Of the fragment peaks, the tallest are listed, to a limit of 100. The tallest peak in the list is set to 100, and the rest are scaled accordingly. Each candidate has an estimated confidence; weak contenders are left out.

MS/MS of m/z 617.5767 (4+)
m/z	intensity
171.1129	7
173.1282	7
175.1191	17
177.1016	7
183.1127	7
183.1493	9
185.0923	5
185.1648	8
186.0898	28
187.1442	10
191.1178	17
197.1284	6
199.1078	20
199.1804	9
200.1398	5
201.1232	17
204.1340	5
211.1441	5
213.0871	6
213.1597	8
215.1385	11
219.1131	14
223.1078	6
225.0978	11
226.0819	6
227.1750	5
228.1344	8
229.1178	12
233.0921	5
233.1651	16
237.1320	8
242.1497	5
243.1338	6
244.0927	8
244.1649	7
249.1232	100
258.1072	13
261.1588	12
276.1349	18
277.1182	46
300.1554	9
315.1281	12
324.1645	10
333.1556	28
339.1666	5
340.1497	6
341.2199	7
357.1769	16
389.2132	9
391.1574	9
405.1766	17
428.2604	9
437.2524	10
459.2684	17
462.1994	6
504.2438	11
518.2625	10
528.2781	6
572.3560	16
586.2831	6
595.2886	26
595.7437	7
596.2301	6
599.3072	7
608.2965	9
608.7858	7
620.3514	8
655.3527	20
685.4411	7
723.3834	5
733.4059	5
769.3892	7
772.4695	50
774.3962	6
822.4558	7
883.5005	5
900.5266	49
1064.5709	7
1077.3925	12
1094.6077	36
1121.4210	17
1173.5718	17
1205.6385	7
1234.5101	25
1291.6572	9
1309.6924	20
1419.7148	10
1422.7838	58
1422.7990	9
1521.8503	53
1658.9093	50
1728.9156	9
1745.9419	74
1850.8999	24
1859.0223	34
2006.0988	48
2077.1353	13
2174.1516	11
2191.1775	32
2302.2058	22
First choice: FENAFLSHVISQH[Carbamidomethyl]QSLLGNIR [moderate]
Measured neutral mass: 2466.278 Da
Fragment matches:
171.1129 int(LG)
173.1282 int(LS-CO)
175.1191 y1
183.1127 int(LS-H2O)
185.1648 int(VI-CO)
191.1178 int(AF-CO)
199.1804 int(LL-CO)
200.1398 int(NI-CO)
201.1232 int(LS)
213.1597 int(VI)
219.1131 int(AF)
225.0978 int(SH)
226.0819 int(EN-H2O)
227.1750 int(LL)
228.1344 int(NI)
233.1651 int(FL-CO)
244.0927 int(EN)
249.1232 a2
261.1588 int(FL)
277.1182 b2
315.1281 int(ENA)
324.1645 int(SHV)
333.1556 int(NAF)
391.1574 b3
437.2524 int(LSHV)
459.2684 y4
462.1994 b4
572.3560 y5
620.3514 y16+++
655.3527 y11++
685.4411 y6
772.4695 y7
883.5005 y8-NH3
900.5266 y8
1094.6077 y9
1205.6385 y10-NH3
1309.6924 y11
1422.7838 y12
1521.8503 y13
1658.9093 y14
1728.9156 y15-NH3
1745.9419 y15
1859.0223 y16
2006.0988 y17
2077.1353 y18
2174.1516 y19-NH3
2191.1775 y19
2302.2058 y20-H2O

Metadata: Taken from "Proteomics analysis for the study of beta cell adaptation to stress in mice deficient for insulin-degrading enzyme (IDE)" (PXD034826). Material from Mus musculus was analysed. Sample details: strain: NOD; material: pancreatic islets. Peptides were produced with trypsin as the protease. The peptides were measured on timsTOF. Multiply charged fragments may be listed at their singly charged m/z, since the data were charge-deconvoluted.